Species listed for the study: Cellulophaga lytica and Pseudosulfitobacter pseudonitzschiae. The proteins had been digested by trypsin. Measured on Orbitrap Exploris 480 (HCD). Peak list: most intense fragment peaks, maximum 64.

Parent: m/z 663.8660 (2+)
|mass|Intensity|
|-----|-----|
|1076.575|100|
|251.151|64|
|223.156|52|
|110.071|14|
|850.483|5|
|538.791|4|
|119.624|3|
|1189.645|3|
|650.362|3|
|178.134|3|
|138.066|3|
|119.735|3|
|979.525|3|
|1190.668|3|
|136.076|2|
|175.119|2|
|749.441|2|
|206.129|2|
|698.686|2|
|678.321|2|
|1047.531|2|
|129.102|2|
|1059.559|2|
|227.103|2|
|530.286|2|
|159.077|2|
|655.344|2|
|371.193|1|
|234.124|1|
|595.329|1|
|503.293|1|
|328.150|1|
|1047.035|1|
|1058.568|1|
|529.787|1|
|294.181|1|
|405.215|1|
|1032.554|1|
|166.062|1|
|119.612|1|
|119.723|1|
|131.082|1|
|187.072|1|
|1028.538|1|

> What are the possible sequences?
HLPETVFTGAVR 99%

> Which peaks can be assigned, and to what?
| m/z | ion |
|---|---|
| 175.119 | y1 |
| 503.293 | y5 |
| 650.362 | y6 |
| 850.483 | y8 |
| 979.525 | y9 |
| 1076.575 | y10 |
| 538.791 | y10²⁺ |
| 595.329 | y11²⁺ |
| 251.151 | b2 |
| 1058.568 | y10-H2O |
| 1059.559 | y10-NH3 |
| 529.787 | y10-H2O²⁺ |
| 223.156 | a2 |
| 655.344 | precursor-NH3²⁺ |
| 131.082 | internal TG-CO |
| 159.077 | internal TG |
| 227.103 | internal PE |
| 328.150 | internal PET |
| 405.215 | internal VFTG |
| 110.071 | Imm-H |

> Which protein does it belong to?
DUF4837 domain-containing protein (Celly_1342, F0RHC8, Cellulophaga lytica), residues 78 to 89.

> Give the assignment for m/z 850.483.
Peak m/z 850.483 -> y8: the last 8 residues (TVFTGAVR), charge 1+.

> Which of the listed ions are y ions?
y1, y5, y6, y8, y9, y10 and y11.